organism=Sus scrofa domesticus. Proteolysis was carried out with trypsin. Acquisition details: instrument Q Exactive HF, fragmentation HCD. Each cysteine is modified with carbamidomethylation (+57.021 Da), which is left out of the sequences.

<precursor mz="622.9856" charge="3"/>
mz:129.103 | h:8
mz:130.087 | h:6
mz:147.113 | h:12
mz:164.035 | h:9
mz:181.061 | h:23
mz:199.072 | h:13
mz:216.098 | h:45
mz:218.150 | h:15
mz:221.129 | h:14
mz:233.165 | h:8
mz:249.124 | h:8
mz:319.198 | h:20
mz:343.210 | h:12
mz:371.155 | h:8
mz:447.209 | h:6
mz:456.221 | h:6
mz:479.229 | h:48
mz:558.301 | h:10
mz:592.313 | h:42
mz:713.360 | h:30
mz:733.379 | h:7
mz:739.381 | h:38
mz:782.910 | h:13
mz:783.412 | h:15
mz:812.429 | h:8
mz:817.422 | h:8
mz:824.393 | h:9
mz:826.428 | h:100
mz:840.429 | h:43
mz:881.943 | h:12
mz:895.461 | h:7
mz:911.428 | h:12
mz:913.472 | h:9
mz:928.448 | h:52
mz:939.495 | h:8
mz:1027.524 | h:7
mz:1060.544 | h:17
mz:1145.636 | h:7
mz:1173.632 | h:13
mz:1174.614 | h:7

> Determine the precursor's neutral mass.
1865.935 Da = 3 × (m/z − 1.00728).

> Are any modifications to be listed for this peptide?
Nope.

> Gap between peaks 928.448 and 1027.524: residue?
Gap 99.076: valine (V), residue mass 99.068.

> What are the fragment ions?
147.113 [y1] | 218.150 [y2] | 319.198 [y3] | 479.229 [y4] | 592.313 [y5] | 739.381 [y6] | 840.429 [y7] | 939.495 [y8] | 733.379 [y13++] | 782.910 [y14++] | 826.428 [y15++] | 216.098 [b2] | 558.301 [b5] | 928.448 [b9] | 1027.524 [b10] | 129.103 [y1-H2O] | 130.087 [y1-NH3] | 817.422 [y15-H2O++] | 881.943 [y16-NH3++] | 199.072 [b2-NH3] | 911.428 [b9-NH3] | 221.129 [int(TF-CO)] | 249.124 [int(TF)] | 343.210 [int(SVR)] | 371.155 [int(PGTD)] | 783.412 [y14++ isotope]

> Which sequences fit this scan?
SQSVRPGTDVTFICTAK [99%]

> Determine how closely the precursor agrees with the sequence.
The theoretical value, m/z 622.9841, yields a relative error of +2.4 ppm.

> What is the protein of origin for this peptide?
Basement membrane-specific heparan sulfate proteoglycan core protein (A0A481BCW8), residues 1784 to 1800; it is shared, with other genes numbering 14.

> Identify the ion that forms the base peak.
The peak at m/z 826.428 belongs to y15++, i.e. the last 15 residues (SVRPGTDVTFICTAK), charge 2+.

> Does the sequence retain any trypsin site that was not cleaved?
No.